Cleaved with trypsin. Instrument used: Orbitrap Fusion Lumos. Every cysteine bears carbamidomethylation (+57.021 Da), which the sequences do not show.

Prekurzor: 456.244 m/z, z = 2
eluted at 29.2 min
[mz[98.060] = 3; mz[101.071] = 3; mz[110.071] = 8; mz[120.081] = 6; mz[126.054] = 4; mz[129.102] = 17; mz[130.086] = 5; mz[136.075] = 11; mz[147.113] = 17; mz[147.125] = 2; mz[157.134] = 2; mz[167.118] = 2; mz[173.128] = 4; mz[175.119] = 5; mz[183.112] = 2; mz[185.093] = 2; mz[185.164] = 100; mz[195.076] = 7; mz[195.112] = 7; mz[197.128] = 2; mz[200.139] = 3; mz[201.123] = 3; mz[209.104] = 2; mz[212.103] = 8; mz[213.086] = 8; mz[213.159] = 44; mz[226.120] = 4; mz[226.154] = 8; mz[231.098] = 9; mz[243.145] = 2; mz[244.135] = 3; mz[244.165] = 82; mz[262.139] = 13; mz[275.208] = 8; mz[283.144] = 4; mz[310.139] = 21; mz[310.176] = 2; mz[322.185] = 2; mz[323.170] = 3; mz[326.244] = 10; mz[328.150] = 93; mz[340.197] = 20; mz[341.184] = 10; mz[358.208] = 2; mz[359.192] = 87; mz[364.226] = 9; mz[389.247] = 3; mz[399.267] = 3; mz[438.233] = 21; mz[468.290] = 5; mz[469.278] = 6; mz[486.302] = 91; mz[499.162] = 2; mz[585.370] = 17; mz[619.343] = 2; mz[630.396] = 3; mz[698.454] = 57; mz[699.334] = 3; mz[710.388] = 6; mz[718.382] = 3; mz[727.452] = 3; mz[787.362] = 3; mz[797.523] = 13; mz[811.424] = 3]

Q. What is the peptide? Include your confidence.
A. TEPKPDPK (85%)

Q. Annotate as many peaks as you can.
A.
y1-H2O+ 129.102
y1-NH3+ 130.086
y1+ 147.113
b2-H2O+ 213.086
y2-H2O+ 226.154
b2+ 231.098
y2+ 244.165
b3-H2O+ 310.139
b3+ 328.150
y3-H2O+ 341.184
y3+ 359.192
b4-H2O+ 438.233

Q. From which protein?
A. Cytoskeleton-associated protein 5 (CKAP5, Q14008), residues 1118 to 1125.

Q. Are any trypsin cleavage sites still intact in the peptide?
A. The peptide contains none.